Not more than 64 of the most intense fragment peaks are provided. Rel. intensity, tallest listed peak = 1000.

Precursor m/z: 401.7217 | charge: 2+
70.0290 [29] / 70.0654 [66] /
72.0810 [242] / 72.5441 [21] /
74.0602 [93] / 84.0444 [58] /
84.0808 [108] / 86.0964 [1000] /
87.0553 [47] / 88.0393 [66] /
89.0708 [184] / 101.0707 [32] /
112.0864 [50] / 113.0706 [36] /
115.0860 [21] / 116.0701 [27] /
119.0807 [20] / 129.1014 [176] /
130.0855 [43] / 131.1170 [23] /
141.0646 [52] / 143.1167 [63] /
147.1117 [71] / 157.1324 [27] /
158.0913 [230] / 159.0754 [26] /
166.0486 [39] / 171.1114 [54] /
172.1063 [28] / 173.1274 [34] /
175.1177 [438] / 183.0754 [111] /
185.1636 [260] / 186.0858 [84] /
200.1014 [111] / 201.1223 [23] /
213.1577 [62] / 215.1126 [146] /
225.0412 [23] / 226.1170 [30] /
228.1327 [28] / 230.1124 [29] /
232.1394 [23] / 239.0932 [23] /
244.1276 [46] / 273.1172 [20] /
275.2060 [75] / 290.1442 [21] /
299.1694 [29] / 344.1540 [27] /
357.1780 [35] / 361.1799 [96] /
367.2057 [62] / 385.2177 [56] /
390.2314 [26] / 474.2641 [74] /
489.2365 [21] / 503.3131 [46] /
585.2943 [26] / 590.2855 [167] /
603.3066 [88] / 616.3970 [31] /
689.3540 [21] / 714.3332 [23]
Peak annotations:
175.12 y1
290.14 y2
361.18 y3
489.24 y4
590.29 y5
689.35 y6
213.16 b2
158.09 y1-NH3
273.12 y2-NH3
344.15 y3-NH3
185.16 a2
172.11 internal QA-CO
173.13 internal VT-CO
200.10 internal QA
201.12 internal VT
230.11 internal TQ
72.08 V immonium
74.06 T immonium
84.04 Q-NH3 immonium
86.10 L/I immonium
88.04 D immonium
101.07 Q immonium
112.09 R-NH3 immonium
Best match: IVTQADR 0.99
Molecular formula: C33H59N11O12
Error: -7.0 ppm
Matched intensity: 59%
Protein match: Histidinol dehydrogenase (hisD, A0A0K2G8J1)
Protein positions: 3-9
Observed mass: 801.429 Da

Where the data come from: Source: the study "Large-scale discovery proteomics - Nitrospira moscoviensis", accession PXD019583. The origin of the sample is Nitrospira moscoviensis. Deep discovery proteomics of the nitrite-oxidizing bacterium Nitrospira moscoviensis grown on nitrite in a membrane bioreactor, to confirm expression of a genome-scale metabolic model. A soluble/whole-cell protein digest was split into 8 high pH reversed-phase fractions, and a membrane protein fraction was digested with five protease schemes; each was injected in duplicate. Sample details: run type: fraction series; strain: M-1; genome: NZ_CP011801.1; material: cells; medium: NOB mineral salts medium with nitrite; setting: membrane bioreactor, steady state; extract: soluble protein fraction, high pH reversed-phase fractionated; fraction: high pH fraction 1. The protein sample was treated with trypsin for digestion. Acquisition instrument: Q Exactive.